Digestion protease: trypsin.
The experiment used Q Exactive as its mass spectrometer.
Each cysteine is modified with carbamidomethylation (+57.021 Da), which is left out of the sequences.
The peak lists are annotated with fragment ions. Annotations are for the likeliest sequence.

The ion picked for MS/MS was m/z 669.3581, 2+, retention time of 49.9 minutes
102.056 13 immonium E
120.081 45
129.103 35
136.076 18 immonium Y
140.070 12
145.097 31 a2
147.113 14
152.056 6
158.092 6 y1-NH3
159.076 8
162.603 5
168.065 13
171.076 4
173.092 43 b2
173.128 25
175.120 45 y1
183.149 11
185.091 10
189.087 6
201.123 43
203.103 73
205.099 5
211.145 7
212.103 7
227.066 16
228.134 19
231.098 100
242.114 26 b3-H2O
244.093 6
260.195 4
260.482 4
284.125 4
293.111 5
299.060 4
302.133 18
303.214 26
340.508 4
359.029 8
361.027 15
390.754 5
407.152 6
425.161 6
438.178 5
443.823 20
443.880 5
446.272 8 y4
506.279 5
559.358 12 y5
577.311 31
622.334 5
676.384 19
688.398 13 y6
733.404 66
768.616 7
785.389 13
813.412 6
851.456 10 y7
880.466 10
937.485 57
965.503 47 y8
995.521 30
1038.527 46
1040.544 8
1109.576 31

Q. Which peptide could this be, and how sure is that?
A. TASINYEISLAR (secure, 99%)
Probable second peptide in the scan: TEATGFGVAVTMR (2+, m/z 670.34): 231.098 [b2] | 302.133 [b3] | 577.311 [y5] | 676.384 [y6] | 733.404 [y7] | 880.466 [y8] | 1109.576 [y11]